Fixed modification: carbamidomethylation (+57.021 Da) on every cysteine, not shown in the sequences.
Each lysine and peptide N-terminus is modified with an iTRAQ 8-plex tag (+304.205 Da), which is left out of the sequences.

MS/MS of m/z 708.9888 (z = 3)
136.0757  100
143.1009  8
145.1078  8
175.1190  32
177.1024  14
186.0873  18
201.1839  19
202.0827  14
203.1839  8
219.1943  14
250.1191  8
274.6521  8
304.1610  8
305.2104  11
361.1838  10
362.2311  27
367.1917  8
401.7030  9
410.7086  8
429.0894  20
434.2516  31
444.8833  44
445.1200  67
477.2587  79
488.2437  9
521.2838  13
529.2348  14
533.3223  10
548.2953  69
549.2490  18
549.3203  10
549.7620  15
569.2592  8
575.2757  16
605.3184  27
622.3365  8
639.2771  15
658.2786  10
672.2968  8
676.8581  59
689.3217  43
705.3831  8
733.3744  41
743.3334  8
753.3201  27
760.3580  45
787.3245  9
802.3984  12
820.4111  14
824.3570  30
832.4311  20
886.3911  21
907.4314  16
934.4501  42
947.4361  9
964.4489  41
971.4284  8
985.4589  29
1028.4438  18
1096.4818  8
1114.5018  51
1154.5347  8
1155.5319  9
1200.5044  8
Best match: GN[+0.9840]AGQSNYGFANSTM[+15.9949]ER
How sure: 99%
Lower-ranked matches: n/a
PTMs: deamidation on N2 and oxidation on M15
Chemical formula: C80[13C]7H133N26[15N]O33S
Theoretical neutral mass: 2123.9485 Da
Error: -1.8 ppm
Intensity explained: 54%
Backbone bonds with an ion: 14 of 16
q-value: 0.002
Protein match: Fatty acid synthase (Fasn, P12785)
Position in protein: 2021-2037
What each peak is:
* 136.0757 = Y immonium
* 477.2587 = b2+
* 548.2953 = b3+
* 760.3580 = y7-CH4SO+
* 689.3217 = y6-CH4SO+
* 934.4501 = b7+
* 964.4489 = y9-CH4SO+
* 733.3744 = b5+
* 175.1190 = y1+
* 824.3570 = y7+
* 605.3184 = b4+
* 753.3201 = y6+
* 362.2311 = b1+
* 1028.4438 = y9+
* 907.4314 = y8-CH4SO+
* 575.2757 = y5-CH4SO+
* 639.2771 = y5+
* 820.4111 = b6+
* 802.3984 = b6-H2O+
* 305.2104 = cleaved tag
* 1155.5319 = b9+ isotope
* 488.2437 = y4-CH4SO+
* 1154.5347 = b9+
* 705.3831 = a5+
* 971.4284 = y8+
* 304.1610 = y2+

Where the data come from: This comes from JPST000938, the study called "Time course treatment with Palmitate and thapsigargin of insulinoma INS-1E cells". Taxon: Rattus rattus. Proteins were cut into peptides with trypsin. Precursors were fragmented using HCD; instrument: LTQ Orbitrap Velos.